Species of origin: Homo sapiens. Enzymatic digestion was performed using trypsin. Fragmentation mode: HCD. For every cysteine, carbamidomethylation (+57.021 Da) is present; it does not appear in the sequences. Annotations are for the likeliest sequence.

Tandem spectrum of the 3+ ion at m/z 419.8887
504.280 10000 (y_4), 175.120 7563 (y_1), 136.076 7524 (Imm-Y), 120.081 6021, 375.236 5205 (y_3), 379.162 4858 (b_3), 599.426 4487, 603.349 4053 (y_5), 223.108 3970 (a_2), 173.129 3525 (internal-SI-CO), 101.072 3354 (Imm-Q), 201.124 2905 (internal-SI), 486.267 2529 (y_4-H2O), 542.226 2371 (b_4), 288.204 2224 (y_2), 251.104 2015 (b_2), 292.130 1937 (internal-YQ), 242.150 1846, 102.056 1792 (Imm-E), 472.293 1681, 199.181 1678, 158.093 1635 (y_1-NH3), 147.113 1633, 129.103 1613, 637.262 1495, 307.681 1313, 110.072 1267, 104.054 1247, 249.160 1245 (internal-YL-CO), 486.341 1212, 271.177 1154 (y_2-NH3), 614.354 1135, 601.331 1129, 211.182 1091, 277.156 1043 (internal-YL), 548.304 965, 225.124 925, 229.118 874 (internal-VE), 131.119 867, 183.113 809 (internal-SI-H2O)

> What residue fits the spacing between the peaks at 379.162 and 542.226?
The spacing of 163.064 matches tyrosine (Y), whose residue mass is 163.063.

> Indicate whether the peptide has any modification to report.
None to report.

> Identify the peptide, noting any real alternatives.
SYQYLVESIR
Probability: 0.99

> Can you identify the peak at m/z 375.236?
m/z 375.236 is assigned as y_3, that is, the last 3 residues (SIR), charge 1+.